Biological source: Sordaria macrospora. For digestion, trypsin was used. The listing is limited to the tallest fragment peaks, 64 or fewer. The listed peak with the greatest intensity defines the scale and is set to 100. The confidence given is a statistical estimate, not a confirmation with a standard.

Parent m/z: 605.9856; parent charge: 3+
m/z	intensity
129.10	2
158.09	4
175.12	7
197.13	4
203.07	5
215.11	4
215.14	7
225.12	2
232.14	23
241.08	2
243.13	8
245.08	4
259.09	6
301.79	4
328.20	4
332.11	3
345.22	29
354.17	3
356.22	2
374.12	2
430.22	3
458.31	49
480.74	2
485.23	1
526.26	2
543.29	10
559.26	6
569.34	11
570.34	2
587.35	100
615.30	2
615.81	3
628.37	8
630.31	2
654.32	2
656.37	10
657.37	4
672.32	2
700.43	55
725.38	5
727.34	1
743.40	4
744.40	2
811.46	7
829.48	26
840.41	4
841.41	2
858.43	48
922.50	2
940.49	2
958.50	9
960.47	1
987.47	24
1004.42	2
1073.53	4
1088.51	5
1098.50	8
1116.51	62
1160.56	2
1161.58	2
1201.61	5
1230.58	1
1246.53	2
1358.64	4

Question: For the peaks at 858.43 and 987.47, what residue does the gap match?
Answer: The peaks are 129.04 apart, matching glutamate (E) with residue mass 129.04.

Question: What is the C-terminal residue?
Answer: R (arginine).

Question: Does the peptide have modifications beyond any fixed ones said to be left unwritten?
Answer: None.

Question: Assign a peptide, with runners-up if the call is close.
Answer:
1. KREEISDEEIELLGR: secure, 99%

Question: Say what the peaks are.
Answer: 587.35 is y5+; 1116.51 is b9+; 700.43 is y6+; 458.31 is y4+; 858.43 is b7+; 345.22 is y3+; 829.48 is y7+; 987.47 is b8+; 232.14 is y2+; 569.34 is y5-H2O+; 543.29 is b4+; 656.37 is b5+; 628.37 is a5+; 243.13 is internal EI; 1098.50 is b9-H2O+; 811.46 is y7-H2O+; 215.14 is internal EI-CO; 175.12 is y1+; 259.09 is internal EE; 725.38 is b6-H2O+; 203.07 is internal SD; 743.40 is b6+; 328.20 is y3-NH3+; 840.41 is b7-H2O+; 215.11 is y2-NH3+; 245.08 is internal DE; 158.09 is y1-NH3+; 1358.64 is b11+; 332.11 is internal SDE; 356.22 is internal IEL; 374.12 is internal DEE; 841.41 is b7-NH3+; 241.08 is internal EE-H2O; 615.30 is b10++; 526.26 is b4-NH3+; 225.12 is internal EI-H2O; 485.23 is b8-H2O++

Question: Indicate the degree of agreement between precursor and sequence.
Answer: Taking 605.9864 as the calculated m/z, the error equals -1.3 ppm.

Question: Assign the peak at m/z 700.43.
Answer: The m/z 700.43 peak is y6+, meaning the last 6 residues (IELLGR), charge 1+.

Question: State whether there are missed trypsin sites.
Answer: Yes; the enzyme missed 2, after K1 and R2.